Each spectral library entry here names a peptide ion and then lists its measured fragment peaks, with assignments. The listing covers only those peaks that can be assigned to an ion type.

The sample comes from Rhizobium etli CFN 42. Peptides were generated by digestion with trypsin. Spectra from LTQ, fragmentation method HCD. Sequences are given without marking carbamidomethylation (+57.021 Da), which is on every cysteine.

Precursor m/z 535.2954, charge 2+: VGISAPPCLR
{143.118, 0.05} <int GI-28>
{157.098, 0.04} <b2>
{159.077, 0.02} <int SA>
{171.113, 0.03} <int GI>
{173.129, 0.01} <int IS-28>
{175.119, 0.07} <y1>
{183.113, 0.03} <int IS-18>
{201.124, 0.04} <int IS>
{240.135, 0.06} <int GIS-18>
{258.145, 0.05} <int GIS>
{270.182, 0.04} <b3>
{321.674, 0.20} <y5^2>
{329.182, 0.03} <int GISA>
{339.204, 0.03} <b4-18>
{357.215, 0.03} <b4>
{400.257, 0.05} <a5>
{410.240, 0.02} <b5-18>
{428.250, 0.04} <b5>
{526.292, 0.02} <precursor-18^2>
{545.287, 0.08} <y4>
{625.313, 0.05} <y5-17>
{642.340, 1.00} <y5>
{713.378, 0.24} <y6>
{782.392, 0.02} <b8>
{800.410, 0.72} <y7>
{913.493, 0.04} <y8>
{970.516, 0.14} <y9>
P(correct): 99%

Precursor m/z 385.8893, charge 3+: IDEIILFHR
{110.072, 0.09} <imm. H>
{158.093, 0.17} <y1-17>
{175.119, 1.00} <y1>
{201.124, 0.23} <a2>
{229.119, 0.16} <b2>
{295.152, 0.06} <y2-17>
{312.178, 0.15} <y2>
{358.162, 0.20} <b3>
{459.247, 0.34} <y3>
{572.332, 0.47} <y4>
{685.416, 0.41} <y5>
{798.500, 0.13} <y6>
P(correct): 99%

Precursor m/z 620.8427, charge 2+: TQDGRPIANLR
{158.093, 0.11} <y1-17>
{175.119, 0.53} <y1>
{186.088, 0.03} <int AN>
{230.114, 0.11} <b2>
{288.203, 0.09} <y2>
{448.776, 1.00} <y8^2>
{506.291, 0.10} <y9^2>
{558.265, 0.12} <b5>
{611.835, 0.08} <precursor-18^2>
{612.336, 0.20} <precursor-17^2>
{683.421, 0.42} <y6>
{839.444, 0.07} <b8>
{879.516, 0.07} <y8-17>
{953.484, 0.12} <b9>
{994.547, 0.20} <y9-17>
{1038.572, 0.10} <a10>
{1066.564, 0.09} <b10>
P(correct): 99%